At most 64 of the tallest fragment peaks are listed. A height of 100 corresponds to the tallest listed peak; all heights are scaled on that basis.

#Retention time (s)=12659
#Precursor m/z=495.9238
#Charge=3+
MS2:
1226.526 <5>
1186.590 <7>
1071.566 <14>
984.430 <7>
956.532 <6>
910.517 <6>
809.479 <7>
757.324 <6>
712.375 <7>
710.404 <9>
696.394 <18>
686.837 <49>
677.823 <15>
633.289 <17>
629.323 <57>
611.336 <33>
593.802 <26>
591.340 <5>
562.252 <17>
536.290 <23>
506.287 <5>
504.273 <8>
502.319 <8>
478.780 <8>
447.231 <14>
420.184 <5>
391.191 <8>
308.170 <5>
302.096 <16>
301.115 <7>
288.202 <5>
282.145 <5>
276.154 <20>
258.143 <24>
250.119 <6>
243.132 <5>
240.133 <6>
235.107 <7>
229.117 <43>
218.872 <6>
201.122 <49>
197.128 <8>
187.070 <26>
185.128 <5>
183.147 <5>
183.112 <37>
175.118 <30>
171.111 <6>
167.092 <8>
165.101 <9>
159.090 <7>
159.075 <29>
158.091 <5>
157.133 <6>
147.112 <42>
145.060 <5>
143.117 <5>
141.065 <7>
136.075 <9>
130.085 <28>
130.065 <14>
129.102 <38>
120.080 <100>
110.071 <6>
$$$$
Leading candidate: LDADDFLH[+57.0215]IIEK - 0.90
Chemical formula: C67H104N16O22; Theoretical neutral mass: 1484.7511 Da; Matched intensity: 68%; Backbone bonds with an ion: 10 of 11; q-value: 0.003; Measured neutral mass: 1484.750 Da; Order not fixed by the main ion series: none
Matched peaks: {"H immonium": 110.071, "F immonium": 120.080, "y(1)-H2O": 129.102, "y(2)-NH3++": 130.065, "y(1)-NH3": 130.085, "y(1)": 147.112, "internal-DA-CO": 159.075, "internal-DA": 187.070, "a(2)": 201.122, "b(2)": 229.117, "internal-IE": 243.132, "y(2)-H2O": 258.143, "y(2)": 276.154, "b(3)-H2O": 282.145, "internal-DAD": 302.096, "internal-LH[+57.0215]": 308.170, "y(7)++": 478.780, "y(4)": 502.319, "y(8)++": 536.290, "y(9)++": 593.802, "y(10)++": 629.323, "y(11)-H2O++": 677.823, "y(11)++": 686.837, "y(5)": 696.394, "y(6)": 809.479, "y(7)": 956.532, "b(8)": 984.430, "y(8)": 1071.566, "y(9)": 1186.590}

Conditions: Digestion: trypsin. Spectra were acquired by HCD fragmentation; the instrument was Q Exactive.